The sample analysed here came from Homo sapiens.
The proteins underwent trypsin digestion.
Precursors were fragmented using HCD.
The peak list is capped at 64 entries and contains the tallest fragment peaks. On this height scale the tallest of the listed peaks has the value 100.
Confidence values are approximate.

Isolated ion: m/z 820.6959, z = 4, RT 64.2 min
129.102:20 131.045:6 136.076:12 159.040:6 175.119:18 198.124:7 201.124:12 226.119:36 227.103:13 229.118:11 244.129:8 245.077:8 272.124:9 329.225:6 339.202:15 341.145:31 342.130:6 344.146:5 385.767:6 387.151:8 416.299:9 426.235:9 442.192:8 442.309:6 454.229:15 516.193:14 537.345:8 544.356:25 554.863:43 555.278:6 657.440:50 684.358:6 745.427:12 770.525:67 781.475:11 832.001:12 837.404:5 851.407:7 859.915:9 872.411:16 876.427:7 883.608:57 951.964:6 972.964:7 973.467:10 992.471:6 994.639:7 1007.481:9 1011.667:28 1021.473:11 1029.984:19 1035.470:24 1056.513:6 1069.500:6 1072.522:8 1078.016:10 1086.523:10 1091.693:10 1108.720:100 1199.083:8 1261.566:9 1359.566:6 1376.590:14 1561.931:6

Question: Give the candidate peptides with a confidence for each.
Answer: (carb)-DLDELSRYPEDKITPENLPQILLQLKR
Confidence: secure
Other contenders: n/a

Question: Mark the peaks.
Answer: 175.119 [y1]; 416.299 [y3]; 544.356 [y4]; 657.440 [y5]; 329.225 [y5(2+)]; 770.525 [y6]; 385.767 [y6(2+)]; 883.608 [y7]; 442.309 [y7(2+)]; 1011.667 [y8]; 1108.720 [y9]; 554.863 [y9(2+)]; 1561.931 [y13]; 781.475 [y13(2+)]; 832.001 [y14(2+)]; 159.040 [b1]; 272.124 [b2]; 387.151 [b3]; 516.193 [b4]; 872.411 [b7]; 1035.470 [b8]; 1261.566 [b10]; 1376.590 [b11]; 859.915 [b14(2+)]; 972.964 [b16(2+)]; 1029.984 [b17(2+)]; 1086.523 [b18(2+)]; 1199.083 [b20(2+)]; 994.639 [y8-NH3]; 1091.693 [y9-NH3]; 1359.566 [b11-NH3]; 851.407 [b14-NH3(2+)]; 1021.473 [b17-NH3(2+)]; 1078.016 [b18-NH3(2+)]; 131.045 [a1]; 244.129 [a2]; 1007.481 [a8]; 198.124 [int. PQ-CO]; 201.124 [int. LS]; 226.119 [int. PQ]; 227.103 [int. PE]; 229.118 [int. LD]; 245.077 [int. DE]; 339.202 [int. LPQ]; 341.145 [int. PEN]; 342.130 [int. PED]; 442.192 [int. TPEN]; 454.229 [int. PENL]; 684.358 [int. PEDKIT]; 136.076 [immonium Y]; 973.467 [b16(2+) isotope]

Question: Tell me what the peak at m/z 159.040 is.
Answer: Assignment for m/z 159.040: b1, i.e. the first residue (D), charge 1+.

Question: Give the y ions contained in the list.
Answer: y1, y3, y4, y5, y6, y7, y8, y9, y13 and y14.

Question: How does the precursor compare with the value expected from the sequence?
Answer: Calculated m/z 820.6950 implies an error of +1.0 ppm.

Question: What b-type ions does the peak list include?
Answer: b1, b2, b3, b4, b7, b8, b10, b11, b14, b16, b17, b18 and b20.